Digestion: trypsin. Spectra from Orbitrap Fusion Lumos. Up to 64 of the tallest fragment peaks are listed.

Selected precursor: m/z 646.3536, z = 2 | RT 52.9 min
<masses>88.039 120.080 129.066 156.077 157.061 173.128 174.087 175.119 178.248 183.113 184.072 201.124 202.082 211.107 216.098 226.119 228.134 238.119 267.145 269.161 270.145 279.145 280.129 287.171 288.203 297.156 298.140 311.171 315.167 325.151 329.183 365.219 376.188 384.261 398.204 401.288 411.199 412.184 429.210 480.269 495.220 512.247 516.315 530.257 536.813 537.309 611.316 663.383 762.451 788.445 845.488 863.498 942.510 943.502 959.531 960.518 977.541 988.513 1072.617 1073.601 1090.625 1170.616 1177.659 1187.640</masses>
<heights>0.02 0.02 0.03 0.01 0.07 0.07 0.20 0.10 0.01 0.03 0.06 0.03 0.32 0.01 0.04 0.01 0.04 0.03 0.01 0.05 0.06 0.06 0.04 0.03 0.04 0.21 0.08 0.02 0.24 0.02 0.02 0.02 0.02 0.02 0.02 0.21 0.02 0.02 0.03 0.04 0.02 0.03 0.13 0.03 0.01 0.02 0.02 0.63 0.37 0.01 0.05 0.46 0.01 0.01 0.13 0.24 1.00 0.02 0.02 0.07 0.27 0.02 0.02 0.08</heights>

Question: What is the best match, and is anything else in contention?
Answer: NSLNTVFDLLR [confident, 99%]

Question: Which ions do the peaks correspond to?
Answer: 175.119 -> y1+, 288.203 -> y2+, 401.288 -> y3+, 516.315 -> y4+, 663.383 -> y5+, 762.451 -> y6+, 863.498 -> y7+, 977.541 -> y8+, 1090.625 -> y9+, 1177.659 -> y10+, 202.082 -> b2+, 315.167 -> b3+, 429.210 -> b4+, 530.257 -> b5+, 384.261 -> y3-NH3+, 845.488 -> y7-H2O+, 959.531 -> y8-H2O+, 960.518 -> y8-NH3+, 480.269 -> y8-H2O++, 1072.617 -> y9-H2O+, 1073.601 -> y9-NH3+, 536.813 -> y9-H2O++, 537.309 -> y9-NH3++, 184.072 -> b2-H2O+, 297.156 -> b3-H2O+, 298.140 -> b3-NH3+, 411.199 -> b4-H2O+, 412.184 -> b4-NH3+, 512.247 -> b5-H2O+, 611.316 -> b6-H2O+, 174.087 -> a2+, 287.171 -> a3+, 173.128 -> int SL-CO, 183.113 -> int SL-H2O, 201.124 -> int SL, 216.098 -> int NT, 228.134 -> int LN, 311.171 -> int LNT-H2O, 329.183 -> int LNT, 376.188 -> int FDL, 88.039 -> D immonium, 120.080 -> F immonium

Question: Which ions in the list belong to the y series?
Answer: y1, y2, y3, y4, y5, y6, y7, y8, y9 and y10.

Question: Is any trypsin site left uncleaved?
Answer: No, none.

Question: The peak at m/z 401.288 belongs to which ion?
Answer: Peak at m/z 401.288, assigned y3+: the last 3 residues (LLR), charge 1+.